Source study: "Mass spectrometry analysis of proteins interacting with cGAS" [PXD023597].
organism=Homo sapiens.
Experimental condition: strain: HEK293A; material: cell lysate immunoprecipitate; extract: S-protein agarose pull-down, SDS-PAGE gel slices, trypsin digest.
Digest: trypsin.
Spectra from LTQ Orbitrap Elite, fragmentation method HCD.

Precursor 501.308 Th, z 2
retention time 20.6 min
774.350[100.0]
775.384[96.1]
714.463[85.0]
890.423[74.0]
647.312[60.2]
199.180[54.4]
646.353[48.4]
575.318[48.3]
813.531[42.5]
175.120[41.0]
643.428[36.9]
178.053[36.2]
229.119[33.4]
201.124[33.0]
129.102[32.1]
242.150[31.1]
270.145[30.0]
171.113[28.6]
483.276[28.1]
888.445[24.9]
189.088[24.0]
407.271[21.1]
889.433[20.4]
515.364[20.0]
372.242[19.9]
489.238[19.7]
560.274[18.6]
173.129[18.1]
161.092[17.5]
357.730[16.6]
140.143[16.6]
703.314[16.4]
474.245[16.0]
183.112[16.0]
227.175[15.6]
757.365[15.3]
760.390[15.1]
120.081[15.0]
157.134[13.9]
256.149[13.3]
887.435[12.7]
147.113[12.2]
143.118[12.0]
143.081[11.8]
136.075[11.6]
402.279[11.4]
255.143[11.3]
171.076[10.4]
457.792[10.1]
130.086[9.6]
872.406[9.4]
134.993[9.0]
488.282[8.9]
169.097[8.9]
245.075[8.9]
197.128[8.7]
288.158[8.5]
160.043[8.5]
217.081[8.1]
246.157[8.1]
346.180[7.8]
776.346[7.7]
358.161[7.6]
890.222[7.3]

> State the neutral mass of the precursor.
It comes to 1000.601 Da, via (m/z − 1.00728) × 2.

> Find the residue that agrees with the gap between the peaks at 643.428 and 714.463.
The peaks are 71.035 apart, matching alanine (A) with residue mass 71.037.

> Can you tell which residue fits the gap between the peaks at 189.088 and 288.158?
Peak-to-peak difference 99.070; matches valine (V), residue mass 99.068.

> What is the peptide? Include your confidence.
STVAQLVKR (99%)

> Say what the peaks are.
a2 = 161.09; b2-18 = 171.08; y1 = 175.12; b2 = 189.09; b3-18 = 270.15; b3 = 288.16; y6^2+ = 357.73; y3 = 402.28; y7^2+ = 407.27; y8^2+ = 457.79; y4 = 515.36; y5 = 643.43; y6 = 714.46; y7 = 813.53

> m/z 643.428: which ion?
m/z: 643.428 | Ion: y5 | Description: the last 5 residues (QLVKR), charge 1+

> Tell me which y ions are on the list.
y1, y3, y4, y5, y6, y7 and y8.